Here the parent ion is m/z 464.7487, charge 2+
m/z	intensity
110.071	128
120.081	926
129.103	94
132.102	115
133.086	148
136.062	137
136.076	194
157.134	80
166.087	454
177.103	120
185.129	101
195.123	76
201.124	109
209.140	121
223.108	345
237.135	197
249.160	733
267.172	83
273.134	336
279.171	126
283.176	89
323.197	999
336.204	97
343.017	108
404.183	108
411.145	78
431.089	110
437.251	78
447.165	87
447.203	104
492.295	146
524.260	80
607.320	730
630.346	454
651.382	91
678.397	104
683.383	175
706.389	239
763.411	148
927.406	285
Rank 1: HVVGVDVGF (99%)
Modified residues: none
Molecular formula: C43H65N11O12
Calculated monoisotopic mass: 927.4814 Da
Mass error: +1.5 ppm
Share of listed intensity explained: 41%
Bonds covered: 6 of 8
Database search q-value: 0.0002
From protein: Splicing factor 3B subunit 3 (SF3B3, Q15393)
Measured neutral mass: 927.483 Da
Order not fixed by the main ion series: H1-V2, G4-V5
Assigned peaks:
imm. F	120.08
b6	607.32
y1	166.09
y2	223.11
b7	706.39
b2	237.14
b8	763.41
b5	492.30
imm. H	110.07
a2	209.14
a7	678.40
b3	336.20

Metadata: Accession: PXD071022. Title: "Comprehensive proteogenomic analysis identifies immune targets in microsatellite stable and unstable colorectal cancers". The analysed material came from Homo sapiens. Sample details: material: primary tumor tissue (colon); clinical group: gastrointestinal stromal tumor; extract: HLA class I peptides (W6/32 immunoprecipitation). Protease: none. Acquisition was done on Orbitrap Ascend.